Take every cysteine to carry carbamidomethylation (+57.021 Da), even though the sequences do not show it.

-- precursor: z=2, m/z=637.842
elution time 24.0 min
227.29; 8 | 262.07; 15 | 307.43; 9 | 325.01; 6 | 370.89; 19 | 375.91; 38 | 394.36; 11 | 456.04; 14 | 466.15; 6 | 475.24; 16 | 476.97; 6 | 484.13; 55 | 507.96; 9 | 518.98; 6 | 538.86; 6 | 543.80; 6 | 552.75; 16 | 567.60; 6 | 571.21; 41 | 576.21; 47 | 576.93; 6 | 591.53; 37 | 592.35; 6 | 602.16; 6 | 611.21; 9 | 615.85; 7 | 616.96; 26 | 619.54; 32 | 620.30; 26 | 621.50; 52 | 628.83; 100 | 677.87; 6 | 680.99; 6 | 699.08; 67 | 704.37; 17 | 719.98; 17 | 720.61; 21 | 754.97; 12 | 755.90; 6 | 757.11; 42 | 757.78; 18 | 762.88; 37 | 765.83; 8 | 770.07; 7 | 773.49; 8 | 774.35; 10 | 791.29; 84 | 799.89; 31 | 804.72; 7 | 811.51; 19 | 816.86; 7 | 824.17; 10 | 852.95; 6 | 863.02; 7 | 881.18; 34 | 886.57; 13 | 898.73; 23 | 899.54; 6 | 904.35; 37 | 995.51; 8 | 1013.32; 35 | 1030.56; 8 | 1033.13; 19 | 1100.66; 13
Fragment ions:
m/z 262.07: y2
m/z 370.89: b4
m/z 375.91: y3
m/z 456.04: a5
m/z 466.15: b5-18
m/z 475.24: y4
m/z 484.13: b5
m/z 543.80: y10-18^2+
m/z 552.75: y10^2+
m/z 571.21: b6
m/z 576.21: y5
m/z 628.83: parent-18^2+
m/z 699.08: b7
m/z 704.37: y6
m/z 791.29: y7
m/z 904.35: y8
m/z 1013.32: b10
m/z 1033.13: y9
Proposed peptide: GLAEISQTVNSR
ID confidence: very strong
Formula: C52H91N17O20
Calculated mass: 1273.6626 Da
Share of listed intensity explained: 49%
Bond coverage: 9 of 11
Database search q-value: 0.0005
Protein match: Chaperonin GroEL (groEL, A0A2T5I8C0)
Organism: Trichococcus patagoniensis
Precursor neutral mass: 1273.669 Da
Residues the ladder does not order: G1-L2, S11-R12

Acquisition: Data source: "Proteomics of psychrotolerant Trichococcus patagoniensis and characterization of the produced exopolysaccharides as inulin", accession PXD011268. In terms of species, the sample is from Trichococcus patagoniensis. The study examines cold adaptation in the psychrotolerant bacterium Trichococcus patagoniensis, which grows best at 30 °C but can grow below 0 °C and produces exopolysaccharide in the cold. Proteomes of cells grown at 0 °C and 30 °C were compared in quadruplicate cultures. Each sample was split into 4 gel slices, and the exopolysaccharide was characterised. Enzymatic digestion was performed using trypsin. Data were collected with CID fragmentation on LTQ Orbitrap. The fragment scans are low resolution (about ±0.5 m/z).